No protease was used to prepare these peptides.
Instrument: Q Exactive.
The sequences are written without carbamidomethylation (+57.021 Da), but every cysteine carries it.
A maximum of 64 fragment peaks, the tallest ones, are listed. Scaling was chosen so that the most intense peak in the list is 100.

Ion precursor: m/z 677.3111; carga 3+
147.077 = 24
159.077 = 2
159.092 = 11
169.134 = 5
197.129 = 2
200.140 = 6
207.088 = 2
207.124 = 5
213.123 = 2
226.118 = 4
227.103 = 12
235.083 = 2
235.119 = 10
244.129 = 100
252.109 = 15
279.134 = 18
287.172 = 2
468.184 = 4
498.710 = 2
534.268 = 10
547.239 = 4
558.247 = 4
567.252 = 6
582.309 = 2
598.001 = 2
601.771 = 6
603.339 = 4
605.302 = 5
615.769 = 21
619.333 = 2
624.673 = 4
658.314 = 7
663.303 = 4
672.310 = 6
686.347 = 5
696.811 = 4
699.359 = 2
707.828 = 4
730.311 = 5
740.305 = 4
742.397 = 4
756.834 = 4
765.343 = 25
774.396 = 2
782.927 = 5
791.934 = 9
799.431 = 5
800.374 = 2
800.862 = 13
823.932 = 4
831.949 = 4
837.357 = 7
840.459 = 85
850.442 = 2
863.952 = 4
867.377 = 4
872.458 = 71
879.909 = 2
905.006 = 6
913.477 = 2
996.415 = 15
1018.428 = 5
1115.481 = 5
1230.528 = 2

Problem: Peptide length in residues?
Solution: Residue count: 17.

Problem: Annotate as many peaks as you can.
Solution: y1+ = 147.077; W immonium = 159.092; internal PH-CO = 207.124; y2-H2O+ = 226.118; y2-NH3+ = 227.103; b2-NH3+ = 235.083; internal PH = 235.119; y2+ = 244.129; b2+ = 252.109; b4+ = 468.184; b8++ = 498.710; internal PHIAD = 534.268; b9++ = 547.239; b5+ = 567.252; internal PHIADA = 605.302; b10++ = 615.769; b11-H2O++ = 663.303; b11++ = 672.310; b12++ = 707.828; b6+ = 730.311; b13-NH3++ = 756.834; b13++ = 765.343; b14++ = 800.862; b7+ = 867.377; b8+ = 996.415; b10+ = 1230.528

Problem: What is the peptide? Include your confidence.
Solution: HNSEVYHEPHIADAWPQ (99%)